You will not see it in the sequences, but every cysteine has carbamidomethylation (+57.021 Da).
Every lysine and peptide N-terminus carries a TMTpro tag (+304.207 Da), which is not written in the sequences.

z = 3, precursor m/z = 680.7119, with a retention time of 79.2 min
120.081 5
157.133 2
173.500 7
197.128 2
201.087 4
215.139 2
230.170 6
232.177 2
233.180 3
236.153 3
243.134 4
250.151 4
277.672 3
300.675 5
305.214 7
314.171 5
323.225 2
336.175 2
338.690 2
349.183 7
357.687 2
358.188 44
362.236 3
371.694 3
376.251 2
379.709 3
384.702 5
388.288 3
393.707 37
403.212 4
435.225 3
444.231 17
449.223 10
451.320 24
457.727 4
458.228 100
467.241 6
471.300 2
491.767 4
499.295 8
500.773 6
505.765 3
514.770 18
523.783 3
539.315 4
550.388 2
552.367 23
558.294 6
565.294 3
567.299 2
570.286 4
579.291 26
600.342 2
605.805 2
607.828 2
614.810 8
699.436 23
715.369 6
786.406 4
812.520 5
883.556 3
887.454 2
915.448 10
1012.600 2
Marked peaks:
* 120.081 = immonium F
* 201.087 = int AE
* 215.139 = int EI-CO
* 243.134 = int EI
* 250.151 = b(2) 2+
* 300.675 = b(3) 2+
* 305.214 = intact tag
* 314.171 = int AEI
* 349.183 = b(4)-H2O 2+
* 358.188 = b(4) 2+
* 362.236 = b(1)
* 384.702 = b(5)-H2O 2+
* 393.707 = b(5) 2+
* 449.223 = b(6)-H2O 2+
* 451.320 = y(1)
* 458.228 = b(6) 2+
* 471.300 = a(2)
* 499.295 = b(2)
* 505.765 = b(7)-H2O 2+
* 514.770 = b(7) 2+
* 552.367 = y(2)
* 570.286 = b(8)-H2O 2+
* 579.291 = b(8) 2+
* 600.342 = b(3)
* 605.805 = b(9)-H2O 2+
* 614.810 = b(9) 2+
* 699.436 = y(3)
* 715.369 = b(4)
* 786.406 = b(5)
* 812.520 = y(4)
* 883.556 = y(5)
* 887.454 = a(6)
* 915.448 = b(6)
* 1012.600 = y(6)
Peptide: GHTDAEIEAIFTK
Confidence in the match: almost certain, 99%
Other contenders: none
Modified residues: only the fixed ones; Chemical formula: C79[13C]14H148N18[15N]4O28; Precursor error: -2.2 ppm; Explained intensity: 79%; Cleavages seen: 12 of 12; Taxon: Rattus norvegicus; Measured neutral mass: 2039.114 Da; Residues the ladder does not order: none

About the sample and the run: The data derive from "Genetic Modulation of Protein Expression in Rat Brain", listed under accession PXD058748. The origin of the sample is Rattus norvegicus. Experimental condition: material: whole brain. Digested with trypsin. The peptide ions were fragmented by HCD; the mass spectrometer was Orbitrap Fusion.